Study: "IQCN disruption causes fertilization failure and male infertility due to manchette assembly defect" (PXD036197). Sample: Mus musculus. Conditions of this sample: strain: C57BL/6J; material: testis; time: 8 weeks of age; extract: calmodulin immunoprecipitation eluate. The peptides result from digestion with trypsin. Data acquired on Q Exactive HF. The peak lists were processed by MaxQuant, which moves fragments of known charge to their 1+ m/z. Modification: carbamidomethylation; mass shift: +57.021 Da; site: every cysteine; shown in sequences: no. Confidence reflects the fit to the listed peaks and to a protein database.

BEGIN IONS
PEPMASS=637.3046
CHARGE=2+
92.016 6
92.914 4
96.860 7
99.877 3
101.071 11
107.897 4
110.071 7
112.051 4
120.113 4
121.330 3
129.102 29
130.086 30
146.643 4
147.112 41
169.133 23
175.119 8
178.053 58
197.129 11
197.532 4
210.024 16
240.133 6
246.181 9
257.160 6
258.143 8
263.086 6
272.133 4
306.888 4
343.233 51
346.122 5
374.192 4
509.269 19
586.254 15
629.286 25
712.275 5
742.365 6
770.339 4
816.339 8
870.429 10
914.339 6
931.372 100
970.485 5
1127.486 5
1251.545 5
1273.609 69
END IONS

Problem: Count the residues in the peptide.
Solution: The peptide is 11 residues long.

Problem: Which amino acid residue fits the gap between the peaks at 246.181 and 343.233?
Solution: Subtraction gives 97.052, which matches the residue mass of proline (P) (97.053).

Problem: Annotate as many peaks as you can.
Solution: y1 (147.112); y2 (246.181); y3 (343.233); b2 (272.133); b5 (586.254); b7 (816.339); b8 (931.372); b10 (1127.486); y1-H2O (129.102); y1-NH3 (130.086); y8-H2O (870.429); b8-NH3 (914.339); int PV-CO (169.133); int PV (197.129); int TED (346.122)

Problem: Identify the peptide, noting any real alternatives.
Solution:
#1 RDNAETEDPVK (0.99)

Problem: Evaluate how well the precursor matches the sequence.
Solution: The deviation from the calculated m/z of 637.3046 is 0.0 ppm.

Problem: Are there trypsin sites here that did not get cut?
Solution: Missed cleavages: 1; C-terminal to R1.

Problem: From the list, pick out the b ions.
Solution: b2, b5, b7, b8 and b10.

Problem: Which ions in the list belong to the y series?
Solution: y1, y2 and y3.